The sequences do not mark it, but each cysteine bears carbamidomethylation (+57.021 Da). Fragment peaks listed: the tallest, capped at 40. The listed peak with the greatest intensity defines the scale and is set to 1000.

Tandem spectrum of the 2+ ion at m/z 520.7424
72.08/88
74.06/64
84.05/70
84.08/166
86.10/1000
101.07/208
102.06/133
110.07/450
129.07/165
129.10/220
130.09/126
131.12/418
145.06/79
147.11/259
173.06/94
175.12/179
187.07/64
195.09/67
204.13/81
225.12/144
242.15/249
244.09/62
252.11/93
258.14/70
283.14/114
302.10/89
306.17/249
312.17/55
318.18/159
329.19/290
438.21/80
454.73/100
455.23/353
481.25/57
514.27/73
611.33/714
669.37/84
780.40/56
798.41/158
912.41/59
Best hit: GAN(deam)GEPGQPGR
Est. probability: 0.99
Runners-up: none
Elemental formula: C41H65N15O17
Calculated mass: 1039.4683 Da
Mass error: +1.9 ppm
Share of listed intensity explained: 34%
From protein: Nematode cuticle collagen N-terminal domain-containing protein (col-119, Q18799)
Position in protein: 239-249
Organism: Caenorhabditis elegans
Neutral mass: 1039.470 Da
Order taken from the database: G1-A2, G4-E5, G7-Q8, P9-G10
Peaks accounted for: 611.33 -> y6; 329.19 -> y3; 306.17 -> y6^2; 101.07 -> a2; 175.12 -> y1; 129.07 -> b2; 102.06 -> imm E; 283.14 -> internal-PGQ; 302.10 -> internal-N(deam)GE; 514.27 -> y5; 84.05 -> imm E-H2O; 244.09 -> b3; 912.41 -> y9; 312.17 -> y3-NH3

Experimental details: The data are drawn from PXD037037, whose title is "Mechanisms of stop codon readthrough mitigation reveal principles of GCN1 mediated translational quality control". Species in the dataset: Caenorhabditis elegans and Homo sapiens. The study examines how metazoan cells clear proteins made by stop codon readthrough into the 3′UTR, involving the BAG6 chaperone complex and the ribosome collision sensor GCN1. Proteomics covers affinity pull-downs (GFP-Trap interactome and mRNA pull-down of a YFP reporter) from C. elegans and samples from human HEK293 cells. enzyme=trypsin. MS instrument: Q Exactive HF | fragmentation: HCD.